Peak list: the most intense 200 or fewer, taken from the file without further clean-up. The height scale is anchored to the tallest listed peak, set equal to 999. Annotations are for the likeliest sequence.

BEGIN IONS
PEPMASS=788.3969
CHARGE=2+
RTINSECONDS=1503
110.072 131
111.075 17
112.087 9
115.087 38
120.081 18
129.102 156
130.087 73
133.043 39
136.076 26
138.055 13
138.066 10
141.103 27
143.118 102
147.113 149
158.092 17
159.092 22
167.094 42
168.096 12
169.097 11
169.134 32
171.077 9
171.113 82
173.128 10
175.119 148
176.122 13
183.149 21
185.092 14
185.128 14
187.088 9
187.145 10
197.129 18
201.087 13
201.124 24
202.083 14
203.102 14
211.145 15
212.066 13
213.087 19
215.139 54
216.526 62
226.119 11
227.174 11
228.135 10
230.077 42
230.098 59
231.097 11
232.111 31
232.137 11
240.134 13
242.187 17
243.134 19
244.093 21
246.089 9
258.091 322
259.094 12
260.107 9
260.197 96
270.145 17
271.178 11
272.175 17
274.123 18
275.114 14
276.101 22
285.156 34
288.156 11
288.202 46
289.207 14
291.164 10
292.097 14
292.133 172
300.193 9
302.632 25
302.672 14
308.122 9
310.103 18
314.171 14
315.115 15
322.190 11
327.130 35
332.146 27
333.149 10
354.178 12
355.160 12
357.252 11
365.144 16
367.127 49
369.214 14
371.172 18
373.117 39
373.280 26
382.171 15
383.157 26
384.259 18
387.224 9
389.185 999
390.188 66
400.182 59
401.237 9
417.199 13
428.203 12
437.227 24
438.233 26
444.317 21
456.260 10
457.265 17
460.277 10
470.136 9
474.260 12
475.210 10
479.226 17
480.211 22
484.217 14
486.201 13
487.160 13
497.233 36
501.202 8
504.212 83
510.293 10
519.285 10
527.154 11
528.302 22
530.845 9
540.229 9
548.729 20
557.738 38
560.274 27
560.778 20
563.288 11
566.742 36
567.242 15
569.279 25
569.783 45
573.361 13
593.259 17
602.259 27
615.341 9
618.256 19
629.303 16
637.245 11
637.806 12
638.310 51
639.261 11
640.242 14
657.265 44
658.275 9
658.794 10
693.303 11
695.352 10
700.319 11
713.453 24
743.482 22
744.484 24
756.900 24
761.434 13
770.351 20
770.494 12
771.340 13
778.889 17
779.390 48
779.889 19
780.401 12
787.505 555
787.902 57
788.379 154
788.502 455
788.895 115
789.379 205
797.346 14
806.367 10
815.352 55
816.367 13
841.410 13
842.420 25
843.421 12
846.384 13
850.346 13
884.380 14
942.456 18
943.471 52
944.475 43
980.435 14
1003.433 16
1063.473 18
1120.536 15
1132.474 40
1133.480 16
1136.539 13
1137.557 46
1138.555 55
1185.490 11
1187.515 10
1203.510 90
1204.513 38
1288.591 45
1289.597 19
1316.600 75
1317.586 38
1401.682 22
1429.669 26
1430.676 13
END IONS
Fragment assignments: [(129.102, "y1-H2O"), (147.113, "y1"), (260.197, "y2"), (1203.510, "b11"), (1316.600, "b12"), (130.087, "y1-NH3"), (815.352, "b7"), (215.139, "a2"), (779.390, "prec-H2O²⁺"), (1132.474, "b10"), (557.738, "b10-H2O²⁺"), (1204.513, "b11 iso1"), (566.742, "b10²⁺"), (602.259, "b11²⁺"), (1429.669, "b13"), (373.280, "y3"), (1401.682, "a13"), (444.317, "y4"), (779.889, "prec-H2O²⁺ iso1"), (243.134, "b2"), (242.187, "y2-H2O"), (593.259, "b11-H2O²⁺"), (1003.433, "b9"), (1133.480, "b10 iso1"), (567.242, "b10²⁺ iso1"), (1120.536, "y10"), (797.346, "b7-H2O"), (884.380, "b8-H2O"), (573.361, "y5"), (761.434, "y7"), (1430.676, "b13 iso1"), (1185.490, "b11-H2O"), (700.319, "b6"), (456.260, "b4"), (112.087, "imm R-NH3")]
What it could be:
#1 ELGRDEDSTEALLK, probability 99%
Modifications: none; Elemental formula: C65H110N18O27; Calculated mass: 1574.7788 Da; Share of listed intensity explained: 17%; Source protein: Spectrin alpha actinin (EmuJ_000151600, A0A087VZH0); Location: 933-946; Taxon: Echinococcus multilocularis; Measured neutral mass: 1574.779 Da; Stretches of unproven order: E1-L2, G3-R4, D5-E6, S8-T9

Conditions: Sample organism: Echinococcus multilocularis. Conditions of this sample: material: metacestode vesicle tissue; method: nanoLC C18, Q Exactive, data-dependent label-free. Digest: trypsin. Fragmentation: HCD.